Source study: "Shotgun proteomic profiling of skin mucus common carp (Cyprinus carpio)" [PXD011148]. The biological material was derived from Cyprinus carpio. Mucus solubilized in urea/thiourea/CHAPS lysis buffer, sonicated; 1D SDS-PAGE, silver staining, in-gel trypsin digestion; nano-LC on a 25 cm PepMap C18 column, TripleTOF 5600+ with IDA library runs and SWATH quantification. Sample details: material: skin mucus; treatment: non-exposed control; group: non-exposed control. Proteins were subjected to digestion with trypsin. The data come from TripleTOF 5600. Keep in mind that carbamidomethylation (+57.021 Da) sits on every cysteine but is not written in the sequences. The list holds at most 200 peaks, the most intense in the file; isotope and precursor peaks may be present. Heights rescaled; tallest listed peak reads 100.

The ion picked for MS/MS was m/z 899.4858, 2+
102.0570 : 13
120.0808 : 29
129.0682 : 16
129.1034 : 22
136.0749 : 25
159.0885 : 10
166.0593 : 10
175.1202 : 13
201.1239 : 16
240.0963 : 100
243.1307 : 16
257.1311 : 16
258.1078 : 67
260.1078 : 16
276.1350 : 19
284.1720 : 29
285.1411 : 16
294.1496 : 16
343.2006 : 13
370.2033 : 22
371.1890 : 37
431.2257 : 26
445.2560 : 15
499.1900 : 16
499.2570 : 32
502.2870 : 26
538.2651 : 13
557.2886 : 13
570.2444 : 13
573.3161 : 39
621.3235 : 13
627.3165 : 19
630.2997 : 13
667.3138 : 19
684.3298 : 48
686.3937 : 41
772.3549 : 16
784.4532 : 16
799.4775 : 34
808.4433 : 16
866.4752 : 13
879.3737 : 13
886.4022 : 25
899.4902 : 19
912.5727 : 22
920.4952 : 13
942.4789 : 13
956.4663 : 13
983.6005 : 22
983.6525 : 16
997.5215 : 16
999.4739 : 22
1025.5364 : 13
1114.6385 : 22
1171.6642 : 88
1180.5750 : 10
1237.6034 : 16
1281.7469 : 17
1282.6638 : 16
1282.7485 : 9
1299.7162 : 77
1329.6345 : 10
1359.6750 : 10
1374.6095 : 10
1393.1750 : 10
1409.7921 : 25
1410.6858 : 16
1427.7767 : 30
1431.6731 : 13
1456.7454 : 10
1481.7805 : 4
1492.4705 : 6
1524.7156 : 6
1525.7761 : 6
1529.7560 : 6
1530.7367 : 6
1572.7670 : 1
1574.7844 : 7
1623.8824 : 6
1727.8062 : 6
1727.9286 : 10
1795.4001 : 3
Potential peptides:
1. [+42.0106]-SQIQQGMALLIAAFHK (0.99)
PTMs: acetylation on the N-terminus
Elemental formula: C81H132N22O22S
Theoretical neutral mass: 1796.9607 Da
Intensity explained: 55%
Order not fixed by the main ion series: S1-Q2, A13-F14, H15-K16
Identified fragments: 284.17 (y2); 502.29 (y4); 573.32 (y5); 686.39 (y6); 799.48 (y7); 912.57 (y8); 983.60 (y9); 1114.64 (y10); 1171.66 (y11); 1299.72 (y12); 1427.78 (y13); 258.11 (b2); 371.19 (b3); 499.26 (b4); 627.32 (b5); 684.33 (b6); 886.40 (b8); 999.47 (b9); 129.10 (y1-H2O); 240.10 (b2-H2O); 667.31 (b6-NH3); 343.20 (a3); 899.49 (precursor 2+); 260.11 (int(GMA)); 120.08 (imm. F)